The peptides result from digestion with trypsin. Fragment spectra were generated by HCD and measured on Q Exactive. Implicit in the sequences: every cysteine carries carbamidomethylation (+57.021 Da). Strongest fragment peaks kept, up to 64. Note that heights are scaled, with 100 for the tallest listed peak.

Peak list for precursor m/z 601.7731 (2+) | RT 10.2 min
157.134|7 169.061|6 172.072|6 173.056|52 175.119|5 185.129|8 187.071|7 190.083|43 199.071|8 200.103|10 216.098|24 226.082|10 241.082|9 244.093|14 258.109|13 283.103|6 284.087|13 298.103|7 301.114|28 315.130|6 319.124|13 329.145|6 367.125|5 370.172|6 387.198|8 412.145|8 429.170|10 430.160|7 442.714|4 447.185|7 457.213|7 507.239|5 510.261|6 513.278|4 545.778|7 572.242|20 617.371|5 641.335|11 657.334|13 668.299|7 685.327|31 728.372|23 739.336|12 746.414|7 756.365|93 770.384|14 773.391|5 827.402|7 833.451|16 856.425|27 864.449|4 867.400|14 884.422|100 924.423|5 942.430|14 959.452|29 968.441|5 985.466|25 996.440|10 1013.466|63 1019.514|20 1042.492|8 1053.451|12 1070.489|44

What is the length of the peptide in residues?
The peptide is 11 residues long.

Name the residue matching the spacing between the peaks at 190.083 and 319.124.
Between the peaks lies a gap of 129.041, matching glutamate (E), for which the residue mass is 129.043.

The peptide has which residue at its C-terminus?
Asparagine (N)

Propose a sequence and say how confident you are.
NEGRDLAQEGN, 99%

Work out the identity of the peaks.
884.422 b8, 756.365 b7, 1013.466 b9, 173.056 y2-17, 1070.489 b10, 190.083 y2, 685.327 b6, 959.452 y9, 301.114 b3, 856.425 a8, 985.466 a9, 216.098 a2, 728.372 a7, 572.242 b5, 942.430 y9-17, 867.400 b8-17, 244.093 b2, 284.087 b3-17, 319.124 y3, 258.109 int. QE, 657.334 a6, 739.336 b7-17, 1053.451 b10-17, 226.082 b2-18, 429.170 y4-18, 200.103 int. AQ, 996.440 b9-17, 1042.492 a10, 185.129 int. LA, 430.160 y4-17, 668.299 b6-17, 447.185 y4, 157.134 int. LA-28, 187.071 int. EG, 457.213 b4, 370.172 b7-17^2, 169.061 int. EG-18, 283.103 b3-18, 172.072 y2-18, 329.145 int. AQE, 315.130 int. QEG, 507.239 b9^2, 442.714 b8^2